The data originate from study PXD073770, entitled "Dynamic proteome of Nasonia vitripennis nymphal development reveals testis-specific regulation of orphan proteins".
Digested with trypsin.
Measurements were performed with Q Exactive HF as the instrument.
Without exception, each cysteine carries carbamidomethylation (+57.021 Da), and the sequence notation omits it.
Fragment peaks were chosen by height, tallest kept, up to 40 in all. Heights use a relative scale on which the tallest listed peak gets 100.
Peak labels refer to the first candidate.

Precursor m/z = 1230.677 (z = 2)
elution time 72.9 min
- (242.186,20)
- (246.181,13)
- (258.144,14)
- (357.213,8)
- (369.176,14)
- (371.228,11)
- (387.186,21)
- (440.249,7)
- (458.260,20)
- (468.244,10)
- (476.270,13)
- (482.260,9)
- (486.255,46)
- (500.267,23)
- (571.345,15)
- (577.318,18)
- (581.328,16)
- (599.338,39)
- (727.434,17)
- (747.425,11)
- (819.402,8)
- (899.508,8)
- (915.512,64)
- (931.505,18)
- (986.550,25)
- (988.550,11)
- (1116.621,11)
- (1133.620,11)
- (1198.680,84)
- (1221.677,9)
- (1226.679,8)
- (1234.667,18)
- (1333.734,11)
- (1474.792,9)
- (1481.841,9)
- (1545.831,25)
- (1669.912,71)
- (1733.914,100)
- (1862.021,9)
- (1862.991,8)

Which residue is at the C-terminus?
Lysine, K.

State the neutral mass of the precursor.
By the relation M = (m/z − 1.00728) × 2, M is 2459.339 Da.

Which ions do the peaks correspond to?
242.186: internal-LK; 246.181: y2+; 258.144: internal-TGV; 357.213: y3-H2O+; 369.176: b4-H2O+; 371.228: internal-TGVL; 387.186: b4+; 440.249: internal-PAGLT; 458.260: y4-H2O+; 468.244: b5-H2O+; 476.270: y4+; 486.255: b5+; 571.345: a6+; 577.318: y5+; 581.328: b6-H2O+; 599.338: b6+; 727.434: b7+; 747.425: y7+; 899.508: y18-CH4SO++; 915.512: y9+; 931.505: y18++; 986.550: y10+; 1116.621: y22++; 1133.620: y11+; 1198.680: a12+; 1221.677: parent-H2O++; 1226.679: b12+; 1234.667: y12+; 1333.734: y13+; 1474.792: b14+; 1481.841: b15-CH4SO+; 1545.831: b15+; 1669.912: y17-CH4SO+; 1733.914: y17+; 1862.021: y18+

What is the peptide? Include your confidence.
VETGVLKPGM[Oxidation]VVTFAPAGLTTEVK [99%]

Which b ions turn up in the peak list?
b4, b5, b6, b7, b12, b14 and b15.

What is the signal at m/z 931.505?
The peak at m/z 931.505 is y18++: the last 18 residues (KPGMVVTFAPAGLTTEVK), charge 2+.

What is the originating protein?
Elongation factor 1-alpha (100114226, A0A7M7LUH4), residues 267 to 290 (shared; other genes: 2).